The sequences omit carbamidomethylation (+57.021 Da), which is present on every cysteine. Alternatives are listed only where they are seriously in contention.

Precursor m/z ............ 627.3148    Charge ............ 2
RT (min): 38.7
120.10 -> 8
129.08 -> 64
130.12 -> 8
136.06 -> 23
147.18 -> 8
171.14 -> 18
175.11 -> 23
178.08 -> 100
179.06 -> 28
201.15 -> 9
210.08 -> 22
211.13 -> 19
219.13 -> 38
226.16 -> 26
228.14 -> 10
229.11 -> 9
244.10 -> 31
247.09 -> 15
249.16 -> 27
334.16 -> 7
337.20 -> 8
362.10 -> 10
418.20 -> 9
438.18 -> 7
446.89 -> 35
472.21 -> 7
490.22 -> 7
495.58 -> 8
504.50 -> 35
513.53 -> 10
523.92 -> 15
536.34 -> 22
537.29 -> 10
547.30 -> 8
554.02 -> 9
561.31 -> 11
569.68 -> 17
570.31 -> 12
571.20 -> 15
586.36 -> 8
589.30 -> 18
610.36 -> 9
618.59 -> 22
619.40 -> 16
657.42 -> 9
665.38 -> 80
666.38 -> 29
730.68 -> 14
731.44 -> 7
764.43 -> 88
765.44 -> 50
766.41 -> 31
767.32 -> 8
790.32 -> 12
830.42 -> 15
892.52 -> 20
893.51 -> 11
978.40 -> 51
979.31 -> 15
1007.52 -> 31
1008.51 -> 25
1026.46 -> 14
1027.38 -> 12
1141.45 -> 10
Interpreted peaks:
175.11,y1 +R
536.34,y4 +TFL
665.38,y5 +E
764.43,y6 +V
892.52,y7 +K
446.89,y7^2
1007.52,y8 +D
504.50,y8^2
247.09,b2 +DM
362.10,b3 +D
490.22,b4 +K
589.30,b5 +V
418.20,y3-NH3
472.21,b4-H2O
571.20,b5-H2O
219.13,a2
334.16,a3
618.59,precursor-H2O^2
120.10,immonium F
537.29,y4 M+1
666.38,y5 M+1
765.44,y6 M+1
893.51,y7 M+1
1008.51,y8 M+1
Candidates:
* DMDKVETFLR [0.99]
Formula: C54H88N14O18S
Precursor mass error: +2.3 ppm
Intensity explained: 46%
Cleavages seen: 6 of 9
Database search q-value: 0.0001
Precursor neutral mass: 1252.615 Da
Order not fixed by the main ion series: D1-M2, T7-L9

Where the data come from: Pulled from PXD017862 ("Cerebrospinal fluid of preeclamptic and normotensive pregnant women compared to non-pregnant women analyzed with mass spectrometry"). Taxon: Homo sapiens. CSF (1 mL) taken before anesthetic administration, centrifuged within one hour, stored at -80 °C; label-free LC-MS/MS on an Orbitrap Fusion Lumos. Conditions of this sample: material: cerebrospinal fluid; clinical group: preeclampsia. The proteins had been digested by trypsin. The instrument was Orbitrap Fusion Lumos. The fragment scans are low resolution (about ±0.5 m/z).